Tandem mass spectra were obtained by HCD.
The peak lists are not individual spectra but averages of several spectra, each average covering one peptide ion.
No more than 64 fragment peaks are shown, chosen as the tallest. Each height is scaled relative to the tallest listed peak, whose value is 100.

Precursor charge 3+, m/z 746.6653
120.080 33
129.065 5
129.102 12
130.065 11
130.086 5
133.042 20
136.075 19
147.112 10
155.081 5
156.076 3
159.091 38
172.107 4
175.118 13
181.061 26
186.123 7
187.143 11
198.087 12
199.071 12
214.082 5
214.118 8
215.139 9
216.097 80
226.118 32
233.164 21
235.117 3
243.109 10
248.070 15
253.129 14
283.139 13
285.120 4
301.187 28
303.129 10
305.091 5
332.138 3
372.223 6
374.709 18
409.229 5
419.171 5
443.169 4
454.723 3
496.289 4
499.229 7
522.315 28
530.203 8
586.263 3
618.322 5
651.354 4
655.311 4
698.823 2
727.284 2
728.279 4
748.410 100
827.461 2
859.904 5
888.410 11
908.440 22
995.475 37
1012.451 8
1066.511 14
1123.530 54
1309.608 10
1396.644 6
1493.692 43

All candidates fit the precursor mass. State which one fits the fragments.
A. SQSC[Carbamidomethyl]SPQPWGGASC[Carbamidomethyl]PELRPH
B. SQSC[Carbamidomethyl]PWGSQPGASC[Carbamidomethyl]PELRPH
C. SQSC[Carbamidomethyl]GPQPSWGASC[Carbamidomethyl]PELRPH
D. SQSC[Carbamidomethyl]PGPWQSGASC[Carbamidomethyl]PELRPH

Candidate C. b and y ions that find a matching peak: 15 for A, 15 for B, 21 for C and 15 for D.

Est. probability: 99%
Interpreted peaks: GA internal at 129.065, immonium C(cam) at 133.042, GP internal at 155.081, y1+ at 156.076, immonium W at 159.091, b2-H2O+ at 198.087, b2-NH3+ at 199.071, b2+ at 216.097, PQ internal at 226.118, y2-H2O+ at 235.117, SC[Carbamidomethyl] internal at 248.070, y2+ at 253.129, GPQ internal at 283.139, b3-H2O+ at 285.120, b3+ at 303.129, SC[Carbamidomethyl]G internal at 305.091, y6++ at 374.709, y3+ at 409.229, C[Carbamidomethyl]GPQ internal at 443.169, y7++ at 454.723, PELR internal at 496.289, QPSW internal at 499.229, y4+ at 522.315, PSWGAS internal at 586.263, y5+ at 651.354, y11++ at 655.311, y12++ at 698.823, b7-H2O+ at 727.284, y6+ at 748.410, y15++ at 859.904, y16++ at 888.410, y7+ at 908.440, y8+ at 995.475, y9+ at 1066.511, y10+ at 1123.530, y11+ at 1309.608, y12+ at 1396.644, y13+ at 1493.692